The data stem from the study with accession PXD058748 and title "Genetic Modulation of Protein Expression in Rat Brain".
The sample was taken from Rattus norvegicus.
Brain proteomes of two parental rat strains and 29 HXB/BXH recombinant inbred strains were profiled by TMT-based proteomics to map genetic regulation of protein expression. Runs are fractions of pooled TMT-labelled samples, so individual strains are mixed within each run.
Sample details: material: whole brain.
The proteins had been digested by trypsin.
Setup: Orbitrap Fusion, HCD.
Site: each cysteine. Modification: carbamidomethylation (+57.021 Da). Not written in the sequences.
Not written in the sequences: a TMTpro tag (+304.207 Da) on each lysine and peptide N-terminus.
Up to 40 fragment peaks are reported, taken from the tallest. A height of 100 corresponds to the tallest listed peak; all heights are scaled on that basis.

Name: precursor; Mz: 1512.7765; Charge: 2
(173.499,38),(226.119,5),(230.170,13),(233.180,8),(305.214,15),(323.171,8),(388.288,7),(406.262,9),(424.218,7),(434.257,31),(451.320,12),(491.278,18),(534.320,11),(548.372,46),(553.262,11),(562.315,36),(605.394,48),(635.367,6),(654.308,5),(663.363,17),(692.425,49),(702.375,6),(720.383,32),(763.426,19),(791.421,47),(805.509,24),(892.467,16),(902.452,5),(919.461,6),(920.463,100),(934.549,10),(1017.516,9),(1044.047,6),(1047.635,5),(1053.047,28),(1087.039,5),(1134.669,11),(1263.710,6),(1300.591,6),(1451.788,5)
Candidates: {"EGATGAEPPQTETTSESLELSGPK": 0.99}
Elemental formula: C116[13C]14H212N28[15N]4O49; Precursor mass error: -1.6 ppm; Matched intensity: 89%; Backbone bonds with an ion: 18 of 23; Observed mass: 3023.538 Da; Order not fixed by the main ion series: P9-T13, T14-S15
Fragment ions: b7 = 920.463, y4 = 692.425, y3 = 605.394, b6 = 791.421, y2 = 548.372, b3 = 562.315, b5 = 720.383, b1 = 434.257, y17²⁺ = 1053.047, y5 = 805.509, a6 = 763.426, b2 = 491.278, b4 = 663.363, a7 = 892.467, intact tag = 305.214, y1 = 451.320, y8 = 1134.669, int. PPQTE = 553.262, a3 = 534.320, y6 = 934.549, b8 = 1017.516, a1 = 406.262, int. PPQ = 323.171, int. PPQT = 424.218, y9 = 1263.710, b5-H2O = 702.375, a4 = 635.367, y17-H2O²⁺ = 1044.047, b7-H2O = 902.452, y11 = 1451.788, y7 = 1047.635, int. PQ = 226.119, int. PPQTET = 654.308